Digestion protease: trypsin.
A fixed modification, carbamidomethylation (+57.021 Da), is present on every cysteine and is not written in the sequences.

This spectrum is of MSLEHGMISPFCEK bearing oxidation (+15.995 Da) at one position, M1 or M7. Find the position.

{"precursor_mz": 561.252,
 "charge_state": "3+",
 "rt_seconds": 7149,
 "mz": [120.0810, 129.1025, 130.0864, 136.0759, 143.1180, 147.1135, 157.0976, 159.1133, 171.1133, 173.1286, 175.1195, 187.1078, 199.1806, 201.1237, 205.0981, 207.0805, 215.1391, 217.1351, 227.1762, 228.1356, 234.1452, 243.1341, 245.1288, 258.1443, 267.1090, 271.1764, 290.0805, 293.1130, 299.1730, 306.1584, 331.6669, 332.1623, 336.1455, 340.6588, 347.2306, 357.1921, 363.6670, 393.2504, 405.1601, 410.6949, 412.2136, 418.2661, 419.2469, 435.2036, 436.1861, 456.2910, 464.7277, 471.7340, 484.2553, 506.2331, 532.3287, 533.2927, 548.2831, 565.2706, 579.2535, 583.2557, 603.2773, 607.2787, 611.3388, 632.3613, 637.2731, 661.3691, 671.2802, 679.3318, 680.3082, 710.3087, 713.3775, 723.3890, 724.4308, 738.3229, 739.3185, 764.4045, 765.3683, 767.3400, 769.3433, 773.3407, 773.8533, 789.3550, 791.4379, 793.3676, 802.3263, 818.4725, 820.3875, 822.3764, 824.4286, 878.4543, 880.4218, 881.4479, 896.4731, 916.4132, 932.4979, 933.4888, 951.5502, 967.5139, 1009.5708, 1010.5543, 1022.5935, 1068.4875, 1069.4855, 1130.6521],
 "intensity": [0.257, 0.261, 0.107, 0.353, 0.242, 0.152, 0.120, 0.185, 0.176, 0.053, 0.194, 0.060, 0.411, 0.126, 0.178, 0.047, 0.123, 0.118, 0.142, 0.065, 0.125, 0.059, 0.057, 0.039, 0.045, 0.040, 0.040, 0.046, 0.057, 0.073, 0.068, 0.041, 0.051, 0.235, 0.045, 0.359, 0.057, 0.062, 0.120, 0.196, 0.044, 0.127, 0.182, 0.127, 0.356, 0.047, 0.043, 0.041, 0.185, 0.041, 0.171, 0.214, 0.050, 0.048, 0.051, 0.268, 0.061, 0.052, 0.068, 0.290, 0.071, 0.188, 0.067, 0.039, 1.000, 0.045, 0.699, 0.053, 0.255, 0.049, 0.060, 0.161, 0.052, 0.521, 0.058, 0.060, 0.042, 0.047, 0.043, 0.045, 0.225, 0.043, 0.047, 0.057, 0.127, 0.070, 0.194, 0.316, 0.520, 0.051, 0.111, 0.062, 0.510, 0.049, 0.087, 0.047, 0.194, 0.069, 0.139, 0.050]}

The site is M1: M(ox)SLEHGMISPFCEK. Putting the modification on M1 matches y10++ at 603.2773, b6 at 671.2802 and y9 at 1068.4875; putting it on M7 does not.

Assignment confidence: 0.99
Fragment matches: y1 = 147.1135, y3 = 436.1861, y4 = 583.2557, y5 = 680.3082, y5++ = 340.6588, y6 = 767.3400, y7 = 880.4218, y8++ = 506.2331, y9 = 1068.4875, y10++ = 603.2773, b6 = 671.2802, b6++ = 336.1455, b7 = 802.3263, y1-H2O = 129.1025, y1-NH3 = 130.0864, y2-H2O = 258.1443, b7-CH4SO = 738.3229, a2 = 207.0805, internal MIS = 332.1623, internal PFC = 405.1601, immonium F = 120.0810